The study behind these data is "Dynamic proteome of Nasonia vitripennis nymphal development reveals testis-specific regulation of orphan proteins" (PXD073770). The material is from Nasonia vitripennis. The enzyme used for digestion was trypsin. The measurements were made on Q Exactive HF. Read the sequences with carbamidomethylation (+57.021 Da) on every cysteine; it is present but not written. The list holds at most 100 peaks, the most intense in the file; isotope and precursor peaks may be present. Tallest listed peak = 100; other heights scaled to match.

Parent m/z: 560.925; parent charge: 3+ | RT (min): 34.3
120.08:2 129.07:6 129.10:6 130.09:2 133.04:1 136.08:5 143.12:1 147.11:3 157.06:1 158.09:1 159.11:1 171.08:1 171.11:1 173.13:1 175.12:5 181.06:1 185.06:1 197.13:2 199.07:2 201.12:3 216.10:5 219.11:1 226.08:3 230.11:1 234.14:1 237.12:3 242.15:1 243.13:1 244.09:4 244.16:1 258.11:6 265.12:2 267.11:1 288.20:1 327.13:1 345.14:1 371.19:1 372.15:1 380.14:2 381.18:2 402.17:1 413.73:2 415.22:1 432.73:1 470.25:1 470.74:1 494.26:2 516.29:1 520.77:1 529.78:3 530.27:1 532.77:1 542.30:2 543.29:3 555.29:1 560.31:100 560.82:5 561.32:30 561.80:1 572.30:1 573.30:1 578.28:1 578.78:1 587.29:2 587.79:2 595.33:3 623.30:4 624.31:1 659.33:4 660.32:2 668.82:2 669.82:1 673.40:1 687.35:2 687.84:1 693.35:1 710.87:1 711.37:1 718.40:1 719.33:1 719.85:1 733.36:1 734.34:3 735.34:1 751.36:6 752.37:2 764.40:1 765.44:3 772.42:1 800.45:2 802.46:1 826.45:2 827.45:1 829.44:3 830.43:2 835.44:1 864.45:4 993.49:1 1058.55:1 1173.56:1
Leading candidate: NETYDTQGISHM(+15.99)LR
Reliability: confident
Other possibilities: -
PTMs: oxidation on M12 | Formula: C69H109N21O26S | Calculated mass: 1679.7573 Da | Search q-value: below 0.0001 | Protein match: Cytochrome b-c1 complex subunit 2, mitochondrial (100124277, A0A7M6UFT2) | Position in protein: 66-79 | Protein's organism: Nasonia vitripennis | Observed mass: 1679.753 Da
Fragment assignments:
m/z 136.08: Y immonium
m/z 158.09: y1-NH3
m/z 175.12: y1
m/z 216.10: a2
m/z 226.08: b2-H2O
m/z 244.09: b2
m/z 288.20: y2
m/z 327.13: b3-H2O
m/z 345.14: b3
m/z 380.14: TYD internal
m/z 415.22: y7 2+
m/z 470.25: y8-H2O 2+
m/z 470.74: y8-NH3 2+
m/z 520.77: y9-H2O 2+
m/z 529.78: y9 2+
m/z 530.27: y9 2+ isotope
m/z 555.29: y10-CH4SO 2+
m/z 572.30: y4
m/z 578.28: y10-H2O 2+
m/z 578.78: y10-NH3 2+
m/z 587.29: y10 2+
m/z 587.79: y10 2+ isotope
m/z 595.33: y5-CH4SO
m/z 659.33: y5
m/z 668.82: y11 2+
m/z 719.33: y12 2+
m/z 765.44: y7-CH4SO
m/z 772.42: y6
m/z 829.44: y7
m/z 1058.55: y9
m/z 1173.56: y10
Likely also present: GAELQELM(+15.99)SK (2+), giving b2 129.07, y1 147.11, y2 234.14, b3 258.11, b4 371.19, y3 381.18, y4 494.26, y5 623.30, y6 751.36, y7 864.45, y8 993.49